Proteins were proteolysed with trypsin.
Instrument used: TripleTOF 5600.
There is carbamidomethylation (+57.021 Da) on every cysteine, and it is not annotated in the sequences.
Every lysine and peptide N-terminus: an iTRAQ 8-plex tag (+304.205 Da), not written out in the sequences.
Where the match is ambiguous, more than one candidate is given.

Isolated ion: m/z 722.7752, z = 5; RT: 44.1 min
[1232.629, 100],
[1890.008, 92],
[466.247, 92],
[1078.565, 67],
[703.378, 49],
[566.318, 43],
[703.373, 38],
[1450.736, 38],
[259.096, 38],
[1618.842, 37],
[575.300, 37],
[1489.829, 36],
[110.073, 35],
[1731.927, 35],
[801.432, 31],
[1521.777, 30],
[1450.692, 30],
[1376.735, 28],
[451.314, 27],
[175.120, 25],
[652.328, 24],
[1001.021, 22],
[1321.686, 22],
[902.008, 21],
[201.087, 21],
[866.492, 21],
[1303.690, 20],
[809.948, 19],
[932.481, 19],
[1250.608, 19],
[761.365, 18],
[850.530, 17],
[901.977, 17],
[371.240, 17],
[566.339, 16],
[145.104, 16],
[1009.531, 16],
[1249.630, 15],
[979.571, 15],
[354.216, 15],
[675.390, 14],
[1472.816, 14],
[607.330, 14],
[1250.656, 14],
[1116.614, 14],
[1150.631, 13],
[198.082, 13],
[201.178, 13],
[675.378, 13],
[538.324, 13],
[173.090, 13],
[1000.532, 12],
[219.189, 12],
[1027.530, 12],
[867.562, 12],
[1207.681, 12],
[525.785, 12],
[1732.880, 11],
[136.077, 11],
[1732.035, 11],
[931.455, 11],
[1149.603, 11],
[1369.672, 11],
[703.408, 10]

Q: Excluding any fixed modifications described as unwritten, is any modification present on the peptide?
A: Negative.

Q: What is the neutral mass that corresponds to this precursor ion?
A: A neutral mass of 3608.840 Da follows from (m/z − 1.00728) × 5.

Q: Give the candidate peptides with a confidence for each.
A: GFGHVEFATAEAAQSALELNEHELLNRPVR (prob. 99%)

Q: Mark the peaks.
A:
m/z 1232.629: b(9)-H2O+
m/z 1890.008: y(16)+
m/z 466.247: b(6)++
m/z 1078.565: b(7)+
m/z 703.378: b(4)+
m/z 566.318: b(3)+
m/z 1450.736: b(11)+
m/z 1618.842: y(13)+
m/z 575.300: b(8)++
m/z 1489.829: y(12)+
m/z 110.073: H immonium
m/z 1731.927: y(14)+
m/z 801.432: y(13)-NH3++
m/z 1521.777: b(12)+
m/z 1376.735: y(11)+
m/z 175.120: y(1)+
m/z 652.328: b(10)-H2O++
m/z 1001.021: y(17)-NH3++
m/z 1321.686: b(10)+
m/z 902.008: y(15)++
m/z 201.087: AE internal
m/z 866.492: y(14)++
m/z 1303.690: b(10)-H2O+
m/z 809.948: y(13)++
m/z 850.530: y(7)-NH3+
m/z 371.240: y(3)+
m/z 1009.531: y(17)++
m/z 979.571: y(8)-NH3+
m/z 354.216: y(3)-NH3+
m/z 675.390: a(4)+
m/z 1472.816: y(12)-NH3+
m/z 1250.656: b(9)+
m/z 1116.614: y(9)-NH3+
m/z 538.324: a(3)+
m/z 173.090: AT internal
m/z 1000.532: y(17)-H2O++
m/z 867.562: y(7)+
m/z 931.455: b(16)-NH3++
m/z 1149.603: b(8)+

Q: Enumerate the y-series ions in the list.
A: y1, y3, y7, y11, y12, y13, y14, y15, y16 and y17.